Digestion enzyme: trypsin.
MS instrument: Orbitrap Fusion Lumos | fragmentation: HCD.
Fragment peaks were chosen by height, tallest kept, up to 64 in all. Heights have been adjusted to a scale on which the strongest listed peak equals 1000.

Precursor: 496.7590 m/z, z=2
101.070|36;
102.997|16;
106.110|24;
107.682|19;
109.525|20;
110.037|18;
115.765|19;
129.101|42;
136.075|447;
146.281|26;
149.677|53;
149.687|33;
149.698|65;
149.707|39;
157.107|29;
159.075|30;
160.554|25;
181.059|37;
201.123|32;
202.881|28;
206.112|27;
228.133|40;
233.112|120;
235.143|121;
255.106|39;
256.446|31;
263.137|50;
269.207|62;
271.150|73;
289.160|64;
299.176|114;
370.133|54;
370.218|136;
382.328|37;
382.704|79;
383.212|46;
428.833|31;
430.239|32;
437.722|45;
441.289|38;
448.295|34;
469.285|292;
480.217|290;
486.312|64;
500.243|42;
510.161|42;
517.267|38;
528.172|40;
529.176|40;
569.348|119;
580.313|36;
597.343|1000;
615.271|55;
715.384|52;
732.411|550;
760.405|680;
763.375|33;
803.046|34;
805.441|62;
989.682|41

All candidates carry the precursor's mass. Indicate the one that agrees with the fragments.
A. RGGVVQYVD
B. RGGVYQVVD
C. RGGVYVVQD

Select A (RGGVVQYVD). Count the b and y ions that match: 9 for A, 5 for B and 3 for C.

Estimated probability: 99%
Fragment matches:
233.112 y2
271.150 b3
370.218 b4
469.285 b5
235.143 b5 2+
597.343 b6
299.176 b6 2+
760.405 b7
430.239 b8 2+
580.313 b6-NH3
441.289 a5
569.348 a6
732.411 a7
228.133 internal VQ
263.137 internal YV
101.070 imm(Q)
136.075 imm(Y)